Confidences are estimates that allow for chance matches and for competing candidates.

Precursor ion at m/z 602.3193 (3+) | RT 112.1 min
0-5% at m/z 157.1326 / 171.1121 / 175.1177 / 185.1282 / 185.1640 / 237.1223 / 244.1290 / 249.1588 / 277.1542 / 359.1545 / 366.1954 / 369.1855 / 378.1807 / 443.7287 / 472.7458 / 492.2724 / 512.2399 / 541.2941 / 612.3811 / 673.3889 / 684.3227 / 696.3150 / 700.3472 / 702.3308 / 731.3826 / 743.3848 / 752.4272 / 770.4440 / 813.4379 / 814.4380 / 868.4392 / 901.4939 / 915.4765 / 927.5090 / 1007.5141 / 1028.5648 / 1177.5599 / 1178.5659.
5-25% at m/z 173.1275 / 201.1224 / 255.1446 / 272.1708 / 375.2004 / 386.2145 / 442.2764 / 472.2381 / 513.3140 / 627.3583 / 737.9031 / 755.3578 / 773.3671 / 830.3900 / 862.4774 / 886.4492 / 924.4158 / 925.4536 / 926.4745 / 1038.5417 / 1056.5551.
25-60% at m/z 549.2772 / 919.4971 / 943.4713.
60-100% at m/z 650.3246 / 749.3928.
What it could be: {"GK(cm)DLETALGIVTYNPR": 0.75}
Precursor neutral mass: 1803.936 Da
Marked peaks: y1 = 175.12; y2 = 272.17; y3 = 386.21; y4 = 549.28; y5 = 650.32; y6 = 749.39; y6++ = 375.20; y7 = 862.48; y8 = 919.50; b2 = 244.13; b3 = 359.15; b4 = 472.24; b6 = 702.33; b7 = 773.37; b8 = 886.45; b8++ = 443.73; b9 = 943.47; b10 = 1056.56; y2-NH3 = 255.14; y3-NH3 = 369.19; y6-H2O = 731.38; y6-H2O++ = 366.20; y8-H2O = 901.49; b6-H2O = 684.32; b7-H2O = 755.36; b7-H2O++ = 378.18; b8-H2O = 868.44; b9-H2O = 925.45; b10-H2O = 1038.54; a9 = 915.48; a10 = 1028.56; int. AL-CO = 157.13; int. LG = 171.11; int. VT-CO = 173.13; int. AL = 185.13; int. VT = 201.12

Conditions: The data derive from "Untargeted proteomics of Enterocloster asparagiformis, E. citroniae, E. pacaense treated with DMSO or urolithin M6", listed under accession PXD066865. Conditions of this sample: material: cell lysate; treatment: vehicle (DMSO); time: 4 h. Digest: trypsin. Tandem mass spectra were obtained on Orbitrap Fusion.